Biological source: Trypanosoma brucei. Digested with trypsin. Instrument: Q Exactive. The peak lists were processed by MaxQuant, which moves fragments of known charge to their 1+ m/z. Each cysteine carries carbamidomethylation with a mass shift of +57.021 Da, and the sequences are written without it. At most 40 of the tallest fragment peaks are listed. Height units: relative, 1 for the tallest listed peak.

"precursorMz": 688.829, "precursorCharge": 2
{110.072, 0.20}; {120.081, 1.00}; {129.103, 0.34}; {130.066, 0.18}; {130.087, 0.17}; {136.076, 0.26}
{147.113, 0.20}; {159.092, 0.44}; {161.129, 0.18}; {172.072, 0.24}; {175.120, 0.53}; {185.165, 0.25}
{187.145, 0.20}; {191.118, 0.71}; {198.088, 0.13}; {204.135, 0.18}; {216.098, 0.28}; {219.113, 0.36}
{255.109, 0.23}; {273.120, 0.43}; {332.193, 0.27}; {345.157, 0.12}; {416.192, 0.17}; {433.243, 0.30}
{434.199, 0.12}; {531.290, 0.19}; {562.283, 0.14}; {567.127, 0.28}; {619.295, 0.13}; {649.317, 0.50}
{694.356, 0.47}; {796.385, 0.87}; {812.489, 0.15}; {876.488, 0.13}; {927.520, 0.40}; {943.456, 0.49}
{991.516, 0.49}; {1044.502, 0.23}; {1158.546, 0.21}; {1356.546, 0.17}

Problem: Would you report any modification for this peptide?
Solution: No, none to report.

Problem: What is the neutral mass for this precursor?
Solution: 1375.643 Da [(m/z − 1.00728) × 2].

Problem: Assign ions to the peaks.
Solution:
147.113: y1
204.135: y2
332.193: y4
433.243: y5
562.283: y6
649.317: y7
796.385: y8
943.456: y9
1044.502: y10
1158.546: y11
219.113: b2
129.103: y1-H2O
130.087: y1-NH3
416.192: b4-H2O
191.118: a2
198.088: internal-NT-H2O
216.098: internal-NT
120.081: immonium F

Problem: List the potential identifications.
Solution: AFNTFFSETGAGK
Confidence: 0.99

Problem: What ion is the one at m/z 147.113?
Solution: Assignment for m/z 147.113: y1, i.e. the last residue (K), charge 1+.

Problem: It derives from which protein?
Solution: Tubulin alpha chain (TB927.1.2340, Q4GYY5), residues 48 to 60.

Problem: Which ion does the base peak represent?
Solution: The ion immonium F accounts for m/z 120.081: the immonium ion of phenylalanine.

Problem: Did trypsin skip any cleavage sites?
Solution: Missed sites: 0.